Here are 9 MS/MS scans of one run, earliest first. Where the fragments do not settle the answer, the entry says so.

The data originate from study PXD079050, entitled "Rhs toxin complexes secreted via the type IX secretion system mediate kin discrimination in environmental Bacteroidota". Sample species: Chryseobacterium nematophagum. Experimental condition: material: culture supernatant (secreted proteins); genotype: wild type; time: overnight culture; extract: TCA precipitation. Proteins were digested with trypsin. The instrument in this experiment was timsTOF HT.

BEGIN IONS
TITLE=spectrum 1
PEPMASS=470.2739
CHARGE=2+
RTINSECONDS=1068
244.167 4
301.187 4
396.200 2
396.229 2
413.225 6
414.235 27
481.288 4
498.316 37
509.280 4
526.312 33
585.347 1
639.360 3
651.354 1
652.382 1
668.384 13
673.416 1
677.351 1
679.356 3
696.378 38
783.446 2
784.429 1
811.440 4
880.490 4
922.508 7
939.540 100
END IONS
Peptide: no confident match

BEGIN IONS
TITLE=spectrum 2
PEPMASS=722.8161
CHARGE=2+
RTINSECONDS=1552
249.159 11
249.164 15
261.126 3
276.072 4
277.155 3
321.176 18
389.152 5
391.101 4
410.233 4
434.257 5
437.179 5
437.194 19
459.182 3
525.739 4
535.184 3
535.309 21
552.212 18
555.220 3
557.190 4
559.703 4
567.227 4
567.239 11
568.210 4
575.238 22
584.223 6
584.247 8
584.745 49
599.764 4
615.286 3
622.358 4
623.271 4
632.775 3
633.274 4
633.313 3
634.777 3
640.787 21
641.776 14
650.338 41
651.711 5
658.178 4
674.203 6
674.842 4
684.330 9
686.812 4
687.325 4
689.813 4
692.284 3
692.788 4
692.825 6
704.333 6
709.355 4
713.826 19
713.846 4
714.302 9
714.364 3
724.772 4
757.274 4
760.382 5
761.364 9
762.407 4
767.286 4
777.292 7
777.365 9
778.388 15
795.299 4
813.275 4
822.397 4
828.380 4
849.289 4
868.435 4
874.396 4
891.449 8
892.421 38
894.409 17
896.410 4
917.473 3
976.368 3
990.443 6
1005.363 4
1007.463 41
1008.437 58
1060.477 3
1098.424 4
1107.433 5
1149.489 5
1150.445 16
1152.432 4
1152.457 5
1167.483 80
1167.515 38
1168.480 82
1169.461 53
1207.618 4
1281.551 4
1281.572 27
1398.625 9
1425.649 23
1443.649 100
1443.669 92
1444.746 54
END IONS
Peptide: no confident match
A peptide near this m/z would explain some peaks: YIC(+57.02)DNQDTISSK/2 at m/z 722.33, with 277.16 b2, 321.18 y3, 535.31 y5, 552.21 b4, 650.34 y6, 1007.46 y9

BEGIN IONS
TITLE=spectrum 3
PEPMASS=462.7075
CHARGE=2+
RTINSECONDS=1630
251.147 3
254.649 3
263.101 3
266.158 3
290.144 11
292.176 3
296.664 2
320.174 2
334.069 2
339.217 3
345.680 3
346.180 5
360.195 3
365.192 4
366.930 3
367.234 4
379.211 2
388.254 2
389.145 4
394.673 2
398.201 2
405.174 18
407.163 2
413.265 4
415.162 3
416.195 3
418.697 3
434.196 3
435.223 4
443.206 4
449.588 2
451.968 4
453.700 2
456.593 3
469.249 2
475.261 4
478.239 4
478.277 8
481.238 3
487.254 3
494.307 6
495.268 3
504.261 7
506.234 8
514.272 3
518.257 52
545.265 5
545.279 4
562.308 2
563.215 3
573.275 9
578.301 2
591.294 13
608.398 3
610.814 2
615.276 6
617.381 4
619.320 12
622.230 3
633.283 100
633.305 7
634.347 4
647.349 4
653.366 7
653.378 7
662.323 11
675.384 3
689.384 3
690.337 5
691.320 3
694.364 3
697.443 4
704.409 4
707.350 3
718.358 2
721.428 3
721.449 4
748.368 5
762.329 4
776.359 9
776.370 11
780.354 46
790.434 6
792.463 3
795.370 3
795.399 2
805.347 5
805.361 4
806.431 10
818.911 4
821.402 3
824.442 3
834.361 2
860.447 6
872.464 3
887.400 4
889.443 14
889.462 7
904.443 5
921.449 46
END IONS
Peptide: not identified

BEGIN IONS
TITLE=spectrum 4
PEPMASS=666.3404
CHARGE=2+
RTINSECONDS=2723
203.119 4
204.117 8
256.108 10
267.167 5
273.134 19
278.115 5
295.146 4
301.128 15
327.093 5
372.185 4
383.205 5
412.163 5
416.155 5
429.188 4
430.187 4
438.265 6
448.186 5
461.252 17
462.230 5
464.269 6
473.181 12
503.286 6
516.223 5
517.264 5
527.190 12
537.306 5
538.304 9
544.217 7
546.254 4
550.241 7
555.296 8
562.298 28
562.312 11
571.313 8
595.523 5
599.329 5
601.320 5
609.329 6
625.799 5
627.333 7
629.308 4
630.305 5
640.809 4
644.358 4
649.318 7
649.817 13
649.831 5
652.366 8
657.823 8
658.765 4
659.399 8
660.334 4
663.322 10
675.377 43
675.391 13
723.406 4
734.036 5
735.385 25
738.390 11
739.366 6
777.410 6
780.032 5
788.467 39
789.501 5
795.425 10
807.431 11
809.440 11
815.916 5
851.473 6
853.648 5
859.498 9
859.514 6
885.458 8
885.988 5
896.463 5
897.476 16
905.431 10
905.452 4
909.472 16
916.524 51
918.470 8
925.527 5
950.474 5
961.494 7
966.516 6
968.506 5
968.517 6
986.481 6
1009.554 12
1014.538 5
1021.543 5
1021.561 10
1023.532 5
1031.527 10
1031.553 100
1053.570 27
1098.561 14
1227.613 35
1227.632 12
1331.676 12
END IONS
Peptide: none found

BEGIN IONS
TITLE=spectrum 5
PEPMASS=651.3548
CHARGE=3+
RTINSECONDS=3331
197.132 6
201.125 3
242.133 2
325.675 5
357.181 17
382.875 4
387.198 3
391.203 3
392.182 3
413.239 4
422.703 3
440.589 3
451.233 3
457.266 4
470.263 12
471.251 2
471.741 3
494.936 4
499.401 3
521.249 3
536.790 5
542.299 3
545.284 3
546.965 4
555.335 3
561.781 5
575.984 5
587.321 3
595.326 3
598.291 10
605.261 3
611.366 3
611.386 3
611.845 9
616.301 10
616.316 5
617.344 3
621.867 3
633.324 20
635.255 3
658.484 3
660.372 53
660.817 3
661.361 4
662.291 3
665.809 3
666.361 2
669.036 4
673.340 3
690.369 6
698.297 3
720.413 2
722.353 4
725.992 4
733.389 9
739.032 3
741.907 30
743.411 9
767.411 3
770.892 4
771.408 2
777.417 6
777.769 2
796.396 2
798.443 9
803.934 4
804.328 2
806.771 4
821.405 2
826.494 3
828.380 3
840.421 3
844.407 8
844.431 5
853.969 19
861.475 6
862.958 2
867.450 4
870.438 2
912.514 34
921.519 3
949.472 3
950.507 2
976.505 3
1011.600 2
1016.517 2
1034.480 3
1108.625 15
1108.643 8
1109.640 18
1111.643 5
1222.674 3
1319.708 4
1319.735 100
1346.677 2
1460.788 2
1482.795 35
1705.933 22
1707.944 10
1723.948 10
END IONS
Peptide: unknown

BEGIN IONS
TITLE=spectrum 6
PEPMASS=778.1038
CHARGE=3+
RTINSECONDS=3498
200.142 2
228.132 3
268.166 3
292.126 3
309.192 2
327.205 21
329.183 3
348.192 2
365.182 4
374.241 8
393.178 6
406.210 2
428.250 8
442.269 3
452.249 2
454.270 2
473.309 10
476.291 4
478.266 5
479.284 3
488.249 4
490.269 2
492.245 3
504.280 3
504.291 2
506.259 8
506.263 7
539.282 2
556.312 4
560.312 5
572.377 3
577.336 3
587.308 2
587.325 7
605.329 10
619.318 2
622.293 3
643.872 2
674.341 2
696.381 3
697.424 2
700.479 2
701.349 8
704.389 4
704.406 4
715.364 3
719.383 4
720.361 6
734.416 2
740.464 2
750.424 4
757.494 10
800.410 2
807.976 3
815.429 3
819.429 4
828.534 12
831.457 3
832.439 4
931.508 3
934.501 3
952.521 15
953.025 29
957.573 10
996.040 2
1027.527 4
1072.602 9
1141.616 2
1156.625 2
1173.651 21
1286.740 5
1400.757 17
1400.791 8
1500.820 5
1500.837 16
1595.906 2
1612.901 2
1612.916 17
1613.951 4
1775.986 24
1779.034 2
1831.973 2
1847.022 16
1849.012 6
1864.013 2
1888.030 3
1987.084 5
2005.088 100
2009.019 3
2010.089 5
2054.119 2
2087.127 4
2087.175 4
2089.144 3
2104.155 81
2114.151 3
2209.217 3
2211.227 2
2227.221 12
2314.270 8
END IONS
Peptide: no reliable match
A peptide near this m/z would explain some peaks: NLVTGAYLVNITDEAGKVVLNK/3 at m/z 777.77, with 228.13 b2, 327.21 b3, 374.24 y3, 428.25 b4, 473.31 y4, 556.31 b6, 572.38 y5, 757.49 y7, 828.53 y8, 957.57 y9, 1072.60 y10, 1173.65 y11, 1286.74 y12, 1775.99 y16, 1847.02 y17, 2005.09 y19, 2104.16 y20

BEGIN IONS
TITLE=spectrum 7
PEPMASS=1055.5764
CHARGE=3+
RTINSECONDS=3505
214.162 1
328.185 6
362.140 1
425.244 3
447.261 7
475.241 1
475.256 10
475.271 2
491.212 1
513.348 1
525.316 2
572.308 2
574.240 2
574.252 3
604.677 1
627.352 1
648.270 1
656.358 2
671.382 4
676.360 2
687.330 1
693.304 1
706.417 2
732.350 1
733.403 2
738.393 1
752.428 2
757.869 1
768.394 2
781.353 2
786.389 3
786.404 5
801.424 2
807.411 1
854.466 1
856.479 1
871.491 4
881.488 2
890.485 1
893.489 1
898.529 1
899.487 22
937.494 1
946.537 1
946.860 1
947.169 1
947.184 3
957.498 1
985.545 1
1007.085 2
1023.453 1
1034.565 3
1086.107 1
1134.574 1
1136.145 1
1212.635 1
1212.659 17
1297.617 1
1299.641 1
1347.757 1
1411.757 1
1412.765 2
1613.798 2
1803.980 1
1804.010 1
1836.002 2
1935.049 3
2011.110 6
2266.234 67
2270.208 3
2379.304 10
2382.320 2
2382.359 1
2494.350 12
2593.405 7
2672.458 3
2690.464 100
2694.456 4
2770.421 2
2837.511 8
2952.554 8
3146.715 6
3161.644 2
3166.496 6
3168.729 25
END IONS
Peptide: no peptide assigned
A peptide near this m/z would explain some peaks: VLDFPVDLPTGPITSTVTVPSTAVENKPLR/3 at m/z 1055.25, with 328.19 b3, 475.26 b4, 513.35 y4, 572.31 b5, 786.40 b7, 899.49 b8

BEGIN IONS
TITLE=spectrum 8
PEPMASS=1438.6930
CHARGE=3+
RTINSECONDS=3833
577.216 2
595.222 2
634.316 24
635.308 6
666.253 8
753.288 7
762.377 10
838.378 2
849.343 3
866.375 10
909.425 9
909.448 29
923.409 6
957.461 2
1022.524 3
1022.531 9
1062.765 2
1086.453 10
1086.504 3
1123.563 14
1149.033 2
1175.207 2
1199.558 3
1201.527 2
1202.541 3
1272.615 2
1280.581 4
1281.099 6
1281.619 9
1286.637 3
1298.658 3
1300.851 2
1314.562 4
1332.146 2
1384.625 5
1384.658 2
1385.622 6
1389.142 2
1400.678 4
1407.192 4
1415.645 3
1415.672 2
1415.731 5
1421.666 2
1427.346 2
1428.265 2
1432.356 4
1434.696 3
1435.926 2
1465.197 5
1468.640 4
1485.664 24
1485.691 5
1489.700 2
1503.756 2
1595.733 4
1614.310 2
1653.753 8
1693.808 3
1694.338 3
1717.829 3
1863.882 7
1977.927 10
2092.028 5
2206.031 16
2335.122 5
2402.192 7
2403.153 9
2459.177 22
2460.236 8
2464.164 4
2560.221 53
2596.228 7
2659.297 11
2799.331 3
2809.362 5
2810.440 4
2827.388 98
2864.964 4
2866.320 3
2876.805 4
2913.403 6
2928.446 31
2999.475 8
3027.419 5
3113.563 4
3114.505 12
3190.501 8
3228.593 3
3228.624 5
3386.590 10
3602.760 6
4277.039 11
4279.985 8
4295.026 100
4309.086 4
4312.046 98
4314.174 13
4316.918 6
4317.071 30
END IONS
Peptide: no reliable match
A peptide near this m/z would explain some peaks: MDFSNASLGYLNATPAVTGPVDLNFTNTNYTIFQGTNNTK/3 at m/z 1438.02, with 595.22 b5, 634.32 y6, 666.25 b6, 753.29 b7, 762.38 y7, 866.38 b8, 909.45 y8, 1022.52 y9, 1086.45 b10, 1286.64 y11, 1384.63 b13, 1400.68 y12, 1485.66 b14, 1653.75 b16, 1863.88 y16, 1977.93 y17, 2206.03 y19, 2335.12 b23, 2459.18 y22, 2560.22 y23, 2596.23 b25, 2659.30 y24, 2827.39 y26, 2928.45 y27, 2999.48 y28

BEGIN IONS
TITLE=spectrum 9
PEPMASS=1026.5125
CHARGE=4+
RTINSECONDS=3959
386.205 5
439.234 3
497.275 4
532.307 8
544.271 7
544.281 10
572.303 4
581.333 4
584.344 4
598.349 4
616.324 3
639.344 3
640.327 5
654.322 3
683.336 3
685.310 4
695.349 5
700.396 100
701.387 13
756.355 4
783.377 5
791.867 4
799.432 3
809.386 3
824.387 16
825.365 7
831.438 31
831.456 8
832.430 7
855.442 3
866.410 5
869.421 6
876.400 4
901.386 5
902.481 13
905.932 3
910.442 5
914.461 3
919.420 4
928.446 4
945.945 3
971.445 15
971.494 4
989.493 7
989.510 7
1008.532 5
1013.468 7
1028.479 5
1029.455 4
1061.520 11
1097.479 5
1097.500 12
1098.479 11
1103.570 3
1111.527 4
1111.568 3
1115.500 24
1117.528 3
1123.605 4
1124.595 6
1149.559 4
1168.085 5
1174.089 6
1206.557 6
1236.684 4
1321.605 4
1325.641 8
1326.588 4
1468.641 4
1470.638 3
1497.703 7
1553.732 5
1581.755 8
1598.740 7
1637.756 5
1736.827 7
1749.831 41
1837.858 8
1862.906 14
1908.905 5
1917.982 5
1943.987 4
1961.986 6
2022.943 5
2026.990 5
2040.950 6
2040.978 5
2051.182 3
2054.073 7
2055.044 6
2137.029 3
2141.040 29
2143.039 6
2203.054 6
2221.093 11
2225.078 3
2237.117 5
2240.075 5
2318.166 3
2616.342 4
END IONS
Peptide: unassigned